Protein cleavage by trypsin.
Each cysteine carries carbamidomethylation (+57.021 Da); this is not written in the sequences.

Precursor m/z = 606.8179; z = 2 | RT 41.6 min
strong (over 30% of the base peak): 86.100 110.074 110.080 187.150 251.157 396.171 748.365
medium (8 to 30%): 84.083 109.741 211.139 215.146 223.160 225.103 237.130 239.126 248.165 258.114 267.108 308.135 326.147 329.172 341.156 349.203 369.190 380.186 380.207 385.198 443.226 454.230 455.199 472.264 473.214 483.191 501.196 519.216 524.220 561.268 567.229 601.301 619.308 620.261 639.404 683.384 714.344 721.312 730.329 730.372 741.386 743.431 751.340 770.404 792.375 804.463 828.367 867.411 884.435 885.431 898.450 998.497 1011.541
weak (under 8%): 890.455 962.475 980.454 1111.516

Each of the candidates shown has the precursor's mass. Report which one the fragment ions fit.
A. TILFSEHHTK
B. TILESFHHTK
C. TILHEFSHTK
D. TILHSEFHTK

Choose C, TILHEFSHTK.

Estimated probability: 0.99
Peaks accounted for:
110.074 → imm. H
248.165 → y2
601.301 → y5-H2O
619.308 → y5
741.386 → b6
748.365 → y6
867.411 → y7-H2O
885.431 → y7
998.497 → y8